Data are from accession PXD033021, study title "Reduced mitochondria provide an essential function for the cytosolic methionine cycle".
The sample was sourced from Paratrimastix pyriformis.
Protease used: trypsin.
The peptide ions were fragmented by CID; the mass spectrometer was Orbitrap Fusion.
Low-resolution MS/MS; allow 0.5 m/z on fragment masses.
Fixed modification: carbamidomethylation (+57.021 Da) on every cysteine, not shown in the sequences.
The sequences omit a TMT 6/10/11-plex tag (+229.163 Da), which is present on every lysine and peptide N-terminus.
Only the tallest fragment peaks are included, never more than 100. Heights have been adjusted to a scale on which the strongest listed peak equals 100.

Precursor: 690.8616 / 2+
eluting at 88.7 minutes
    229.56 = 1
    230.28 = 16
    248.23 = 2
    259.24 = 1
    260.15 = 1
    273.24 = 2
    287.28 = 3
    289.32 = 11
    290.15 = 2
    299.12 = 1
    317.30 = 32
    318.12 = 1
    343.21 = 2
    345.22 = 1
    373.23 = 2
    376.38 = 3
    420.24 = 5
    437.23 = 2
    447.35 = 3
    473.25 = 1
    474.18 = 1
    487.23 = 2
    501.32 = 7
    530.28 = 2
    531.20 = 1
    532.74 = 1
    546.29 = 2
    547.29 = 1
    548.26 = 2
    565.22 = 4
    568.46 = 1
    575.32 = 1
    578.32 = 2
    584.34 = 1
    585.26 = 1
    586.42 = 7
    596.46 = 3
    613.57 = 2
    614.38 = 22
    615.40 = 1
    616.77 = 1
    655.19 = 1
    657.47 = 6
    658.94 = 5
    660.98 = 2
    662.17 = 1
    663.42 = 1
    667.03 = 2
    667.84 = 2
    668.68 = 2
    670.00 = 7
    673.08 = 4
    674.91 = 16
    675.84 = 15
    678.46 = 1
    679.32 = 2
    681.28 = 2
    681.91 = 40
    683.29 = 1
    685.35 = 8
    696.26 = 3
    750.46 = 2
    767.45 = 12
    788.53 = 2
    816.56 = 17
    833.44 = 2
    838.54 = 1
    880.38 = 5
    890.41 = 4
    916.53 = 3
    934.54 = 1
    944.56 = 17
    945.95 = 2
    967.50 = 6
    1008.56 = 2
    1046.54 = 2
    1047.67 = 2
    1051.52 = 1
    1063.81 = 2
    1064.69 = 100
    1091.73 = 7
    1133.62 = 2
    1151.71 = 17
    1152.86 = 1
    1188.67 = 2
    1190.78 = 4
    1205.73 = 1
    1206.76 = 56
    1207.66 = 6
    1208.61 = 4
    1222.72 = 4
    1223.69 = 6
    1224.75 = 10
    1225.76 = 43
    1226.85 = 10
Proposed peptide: SPSIAMQFDR
Certainty: secure, 99%
Modified residues: only the fixed ones | Calculated monoisotopic mass: 1379.7070 Da | Precursor error: +1.2 ppm | Intensity explained: 61% | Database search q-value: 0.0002 | Protein: 26S proteasome non-ATPase regulatory subunit 6 (PAPYR_412, A0ABQ8UVM7) | Neutral mass: 1379.709 Da | Order not shown by the fragments: none
Ion assignments: 437.23 [y3 +FDR] | 565.22 [y4 +Q] | 696.26 [y5 +M] | 767.45 [y6 +A] | 880.38 [y7 +I] | 967.50 [y8 +S] | 1064.69 [y9 +P] | 317.30 [b1 +S] | 501.32 [b3 +PS] | 614.38 [b4 +I] | 685.35 [b5 +A] | 816.56 [b6 +M] | 944.56 [b7 +Q] | 1091.73 [b8 +F] | 1206.76 [b9 +D] | 273.24 [y2-NH3] | 420.24 [y3-NH3] | 1047.67 [y9-NH3] | 596.46 [b4-H2O] | 1188.67 [b9-H2O] | 289.32 [a1] | 586.42 [a4] | 657.47 [a5] | 916.53 [a7] | 681.91 [p-H2O^2] | 615.40 [b4 isotope] | 1207.66 [b9 isotope]